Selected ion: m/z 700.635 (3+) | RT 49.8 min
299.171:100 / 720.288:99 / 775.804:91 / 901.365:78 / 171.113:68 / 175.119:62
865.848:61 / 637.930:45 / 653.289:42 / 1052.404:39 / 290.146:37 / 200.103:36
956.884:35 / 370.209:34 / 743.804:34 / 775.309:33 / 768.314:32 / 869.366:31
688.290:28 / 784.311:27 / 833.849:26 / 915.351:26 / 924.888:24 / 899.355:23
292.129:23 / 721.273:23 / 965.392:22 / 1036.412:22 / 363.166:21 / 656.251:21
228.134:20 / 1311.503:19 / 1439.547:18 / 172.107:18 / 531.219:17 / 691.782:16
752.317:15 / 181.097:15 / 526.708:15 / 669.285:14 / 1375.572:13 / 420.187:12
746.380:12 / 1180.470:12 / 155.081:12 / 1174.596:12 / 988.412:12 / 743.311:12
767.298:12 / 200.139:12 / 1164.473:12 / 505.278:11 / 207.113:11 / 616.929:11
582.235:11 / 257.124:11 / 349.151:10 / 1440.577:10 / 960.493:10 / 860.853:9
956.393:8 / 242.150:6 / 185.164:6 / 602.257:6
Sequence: GIQAYQGAMQHM[+15.9949]DSFEDR - 95%
Chemical formula: C87H130N26O31S2; Source protein: 3-hydroxy-D-aspartate aldolase (bhcC, A1B8Z1); Position in protein: 188-205; Neutral mass: 2098.883 Da
Interpreted peaks: y_1 = 175.119, y_2 = 290.146, y_5 = 653.289, y_6 = 768.314, y_7 = 915.351, y_8 = 1052.404, y_8++ = 526.708, y_9 = 1180.470, y_10 = 1311.503, y_10++ = 656.251, y_11++ = 691.782, y_12++ = 720.288, y_13++ = 784.311, y_14++ = 865.848, y_15++ = 901.365, y_16++ = 965.392, b_2 = 171.113, b_3 = 299.171, b_4 = 370.209, y_8-CH4SO = 988.412, y_12-CH4SO = 1375.572, y_12-CH4SO++ = 688.290, y_13-CH4SO++ = 752.317, y_13-H2O++ = 775.309, y_13-NH3++ = 775.804, y_14-CH4SO++ = 833.849, y_15-CH4SO++ = 869.366, y_16-H2O++ = 956.393, y_16-NH3++ = 956.884, int QA-CO = 172.107, int QA = 200.103, int IQ = 242.150, int QGA = 257.124, int YQ = 292.129, int YQG = 349.151, int QAY = 363.166, int AYQG = 420.187

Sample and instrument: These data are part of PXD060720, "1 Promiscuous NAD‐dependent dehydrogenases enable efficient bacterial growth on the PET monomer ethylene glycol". The sample is from Paracoccus denitrificans SD1. Recorded for this sample: material: cells. Proteins were cut into peptides with trypsin. MS2 spectra: HCD, acquired on Orbitrap Exploris 480.